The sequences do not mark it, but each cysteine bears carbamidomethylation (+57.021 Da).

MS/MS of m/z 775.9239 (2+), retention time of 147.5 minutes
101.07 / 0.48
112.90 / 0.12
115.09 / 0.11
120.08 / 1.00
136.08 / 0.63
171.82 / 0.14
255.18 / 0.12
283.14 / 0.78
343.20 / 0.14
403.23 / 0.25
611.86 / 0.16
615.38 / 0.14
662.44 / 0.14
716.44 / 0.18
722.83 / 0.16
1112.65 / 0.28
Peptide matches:
  FYQPIWTLVGAGAK - 90%
Precursor mass error: +2.5 ppm
Share of listed intensity explained: 81%
Backbone bonds with an ion: 4 of 13
Taxon: Homo sapiens
Observed mass: 1549.833 Da
Termini: one end was not made by the enzyme
Residues whose order the peaks leave open: F1-Q3, P4-W6, L8-V9, G10-K14
Assignments: 403.23 y5 | 615.38 y7 | 716.44 y8 | 1112.65 y11 | 611.86 y12-H2O(2+) | 283.14 a2 | 101.07 imm Q | 120.08 imm F | 136.08 imm Y

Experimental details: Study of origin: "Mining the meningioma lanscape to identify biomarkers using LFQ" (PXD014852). The sample was obtained from Homo sapiens. The sample: material: brain tumor tissue; clinical group: meningioma. Cleavage enzyme: trypsin. Mass spectrometer Q Exactive, fragmentation HCD.